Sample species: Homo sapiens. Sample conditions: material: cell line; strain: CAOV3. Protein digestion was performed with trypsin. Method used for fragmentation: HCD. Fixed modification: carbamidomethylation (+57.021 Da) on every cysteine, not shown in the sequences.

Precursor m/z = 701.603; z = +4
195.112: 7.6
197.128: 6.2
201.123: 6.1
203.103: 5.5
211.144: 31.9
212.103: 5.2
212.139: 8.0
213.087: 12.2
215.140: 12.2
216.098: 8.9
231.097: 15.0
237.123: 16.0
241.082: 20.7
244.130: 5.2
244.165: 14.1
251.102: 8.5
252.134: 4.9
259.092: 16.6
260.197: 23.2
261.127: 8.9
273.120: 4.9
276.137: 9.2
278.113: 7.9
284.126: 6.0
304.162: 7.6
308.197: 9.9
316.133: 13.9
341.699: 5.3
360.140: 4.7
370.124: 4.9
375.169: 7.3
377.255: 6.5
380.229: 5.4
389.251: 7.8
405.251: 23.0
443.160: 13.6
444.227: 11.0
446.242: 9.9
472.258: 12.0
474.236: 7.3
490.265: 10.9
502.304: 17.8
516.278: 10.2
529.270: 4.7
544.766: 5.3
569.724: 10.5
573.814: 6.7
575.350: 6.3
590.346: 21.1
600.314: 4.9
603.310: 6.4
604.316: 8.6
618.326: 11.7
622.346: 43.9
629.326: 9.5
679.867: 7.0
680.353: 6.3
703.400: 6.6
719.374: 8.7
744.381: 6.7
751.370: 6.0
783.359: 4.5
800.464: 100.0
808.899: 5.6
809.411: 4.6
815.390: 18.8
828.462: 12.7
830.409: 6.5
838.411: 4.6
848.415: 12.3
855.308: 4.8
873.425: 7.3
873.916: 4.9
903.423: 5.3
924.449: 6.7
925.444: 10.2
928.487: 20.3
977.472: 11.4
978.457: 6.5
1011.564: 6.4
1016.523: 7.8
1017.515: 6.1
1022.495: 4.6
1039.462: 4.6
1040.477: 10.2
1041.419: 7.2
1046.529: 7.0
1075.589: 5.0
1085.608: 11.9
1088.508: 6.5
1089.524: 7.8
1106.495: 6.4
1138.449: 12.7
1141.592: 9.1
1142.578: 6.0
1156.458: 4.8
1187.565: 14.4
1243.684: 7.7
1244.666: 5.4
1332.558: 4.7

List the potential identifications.
PLPPPPTQTEEEEDPAM(+15.99)KPQSVLTR
Estimated confidence: 99%

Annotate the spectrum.
211.144 = b2 | 284.126 = internal DPA | 308.197 = b3 | 316.133 = internal PAM(+15.99) | 360.140 = internal TEE | 377.255 = a4 | 389.251 = y3 | 405.251 = b4 | 444.227 = internal PAM(+15.99)K | 490.265 = internal PPPPT | 502.304 = b5 | 573.814 = y10++ | 575.350 = y5 | 590.346 = y11-CH4SO++ | 618.326 = internal PPPPTQ | 622.346 = y11++ | 679.867 = y12++ | 744.381 = y13++ | 800.464 = y7 | 808.899 = y14++ | 828.462 = b8 | 873.425 = y15++ | 1075.589 = y9 | 1243.684 = y11

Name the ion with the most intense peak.
The m/z 800.464 peak is y7, meaning the last 7 residues (PQSVLTR), charge 1+.

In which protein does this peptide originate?
Tight junction protein 1 (TJP1, Q07157), residues 1243 to 1267.

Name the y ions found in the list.
y3, y5, y7, y9, y10, y11, y12, y13, y14 and y15.